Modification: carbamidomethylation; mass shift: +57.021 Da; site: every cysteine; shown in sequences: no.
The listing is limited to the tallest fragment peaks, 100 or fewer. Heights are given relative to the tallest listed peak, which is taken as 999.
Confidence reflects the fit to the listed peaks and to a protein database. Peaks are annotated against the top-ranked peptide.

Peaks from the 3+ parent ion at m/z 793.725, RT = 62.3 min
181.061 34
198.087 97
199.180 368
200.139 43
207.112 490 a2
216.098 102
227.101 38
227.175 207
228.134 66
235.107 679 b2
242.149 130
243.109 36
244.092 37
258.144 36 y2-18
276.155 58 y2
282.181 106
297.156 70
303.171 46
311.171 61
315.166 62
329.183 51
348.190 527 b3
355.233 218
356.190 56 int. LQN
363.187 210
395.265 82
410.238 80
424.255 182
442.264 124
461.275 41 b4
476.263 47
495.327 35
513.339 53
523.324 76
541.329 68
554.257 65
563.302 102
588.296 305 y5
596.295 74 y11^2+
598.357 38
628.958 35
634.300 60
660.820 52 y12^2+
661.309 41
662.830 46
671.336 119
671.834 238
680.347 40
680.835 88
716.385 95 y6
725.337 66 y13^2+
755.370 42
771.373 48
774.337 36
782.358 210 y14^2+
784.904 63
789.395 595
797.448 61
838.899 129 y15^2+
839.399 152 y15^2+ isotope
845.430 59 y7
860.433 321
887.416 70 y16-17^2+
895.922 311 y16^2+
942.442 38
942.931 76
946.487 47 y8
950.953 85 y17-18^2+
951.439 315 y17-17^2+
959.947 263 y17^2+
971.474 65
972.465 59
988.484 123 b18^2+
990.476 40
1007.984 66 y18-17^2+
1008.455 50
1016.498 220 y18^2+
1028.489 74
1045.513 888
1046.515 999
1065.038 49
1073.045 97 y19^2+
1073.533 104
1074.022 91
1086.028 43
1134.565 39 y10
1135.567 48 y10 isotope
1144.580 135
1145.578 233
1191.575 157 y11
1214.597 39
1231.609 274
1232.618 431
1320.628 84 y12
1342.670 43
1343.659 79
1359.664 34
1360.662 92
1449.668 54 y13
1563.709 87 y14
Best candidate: AYLLQNLNEEGSTTEKPSQEK - 0.99
Mods: none; Elemental formula: C101H163N27O39; Share of listed intensity explained: 37%; Cleavages seen: 16 of 20; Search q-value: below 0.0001; Species: Cricetulus griseus; Precursor neutral mass: 2378.153 Da; Residues the ladder does not order: A1-Y2, S12-T13, P17-S18, E20-K21
Likely co-fragmented peptide: LLQSVGQAPESISEK (2+), giving 227.18 = b2; 355.23 = b3; 363.19 = y3; 442.26 = b4; 563.30 = y5; 598.36 = b6; 789.40 = y7; 797.45 = b8; 860.43 = y8; 1045.51 = y10; 1144.58 = y11; 1231.61 = y12; 1359.66 = y13

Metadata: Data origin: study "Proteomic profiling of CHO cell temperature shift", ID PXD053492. This one is from Cricetulus griseus. The study asks how lowering culture temperature changes the proteome of a monoclonal antibody-producing CHO-K1 cell line. Shake-flask cultures were grown at 37 °C, and after 48 h some flasks were shifted to 31 °C while the others stayed at 37 °C. Cells were sampled for label-free LC-MS/MS proteomics. Sample conditions: strain: CHO-K1 (monoclonal antibody producing); material: cells; medium: SFM-II; treatment: temperature shift to 31 °C. The peptides result from digestion with trypsin. These are HCD spectra acquired on Orbitrap Eclipse.